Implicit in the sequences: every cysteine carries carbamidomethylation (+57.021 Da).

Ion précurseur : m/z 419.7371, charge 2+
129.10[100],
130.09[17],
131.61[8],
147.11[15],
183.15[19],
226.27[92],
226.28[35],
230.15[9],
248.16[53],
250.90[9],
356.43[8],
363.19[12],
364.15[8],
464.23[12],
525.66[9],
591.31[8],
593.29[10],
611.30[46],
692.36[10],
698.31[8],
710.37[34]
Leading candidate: KVFTDTK (99%)
PTMs: none | Molecular formula: C38H63N9O12 | Calculated monoisotopic mass: 837.4596 Da | Mass error: +0.0 ppm | Matched intensity: 64% | From protein: 3-oxoacyl-[acyl-carrier-protein] synthase (CHLRE_11g467723v5, A0A2K3D7U3) | Location: 361-367 | Protein's organism: Chlamydomonas reinhardtii | Neutral mass: 837.460 Da | Order not fixed by the main ion series: none
Peak identities: 129.10: y1-H2O, 248.16: y2, 611.30: y5, 710.37: y6, 130.09: y1-NH3, 147.11: y1, 363.19: y3, 464.23: y4, 692.36: b6, 593.29: y5-H2O, 230.15: y2-H2O, 591.31: b5, 364.15: FTD internal

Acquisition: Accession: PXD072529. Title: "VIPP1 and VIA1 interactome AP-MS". The study covers Synechocystis sp. PCC 6803 and Chlamydomonas reinhardtii. Conditions of this sample: extract: co-immunoprecipitation eluate, in-gel trypsin digest. Digestion of the proteins employed trypsin. How were the ions fragmented? By HCD.